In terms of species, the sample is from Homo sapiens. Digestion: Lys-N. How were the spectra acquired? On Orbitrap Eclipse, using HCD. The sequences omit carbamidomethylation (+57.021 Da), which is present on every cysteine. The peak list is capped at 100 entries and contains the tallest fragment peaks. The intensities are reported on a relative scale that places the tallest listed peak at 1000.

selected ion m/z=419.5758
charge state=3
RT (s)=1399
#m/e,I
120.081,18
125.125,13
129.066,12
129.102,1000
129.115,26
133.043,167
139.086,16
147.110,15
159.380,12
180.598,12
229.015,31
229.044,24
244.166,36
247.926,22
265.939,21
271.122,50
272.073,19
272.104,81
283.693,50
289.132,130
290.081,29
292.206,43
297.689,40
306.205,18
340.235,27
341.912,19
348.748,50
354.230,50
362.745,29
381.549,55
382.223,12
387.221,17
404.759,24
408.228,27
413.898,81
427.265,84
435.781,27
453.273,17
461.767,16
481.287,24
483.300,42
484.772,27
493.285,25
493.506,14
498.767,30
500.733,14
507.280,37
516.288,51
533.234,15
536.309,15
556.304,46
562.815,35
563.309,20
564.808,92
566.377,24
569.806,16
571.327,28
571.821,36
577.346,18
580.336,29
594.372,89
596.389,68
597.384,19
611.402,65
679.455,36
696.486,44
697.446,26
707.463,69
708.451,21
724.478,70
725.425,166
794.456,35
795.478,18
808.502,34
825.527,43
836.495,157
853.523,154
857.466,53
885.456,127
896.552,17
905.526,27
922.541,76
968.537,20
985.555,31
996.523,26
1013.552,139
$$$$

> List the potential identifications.
KGGRVIIECKP, confident

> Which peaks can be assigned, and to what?
129.12: R immonium; 133.04: C(cam) immonium; 244.17: y2; 297.69: b6-NH3 2+; 306.21: b6 2+; 354.23: b7-NH3 2+; 362.75: b7 2+; 382.22: b4-NH3; 413.90: precursor-NH3 3+; 427.27: b8 2+; 481.29: b5-NH3; 498.77: b9-NH3 2+; 507.28: b9 2+; 533.23: y4; 536.31: y9 2+; 556.30: y10-NH3 2+; 562.82: b10-NH3 2+; 564.81: y10 2+; 571.33: b10 2+; 594.37: b6-NH3; 611.40: b6; 696.49: a7; 707.46: b7-NH3; 724.48: b7; 825.53: a8; 836.50: b8-NH3; 853.52: b8; 985.56: a9; 996.52: b9-NH3; 1013.55: b9

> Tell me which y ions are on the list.
y2, y4, y9 and y10.

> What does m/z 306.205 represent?
You are looking at b6 2+ at m/z 306.205, which corresponds to the first 6 residues (KGGRVI), charge 2+.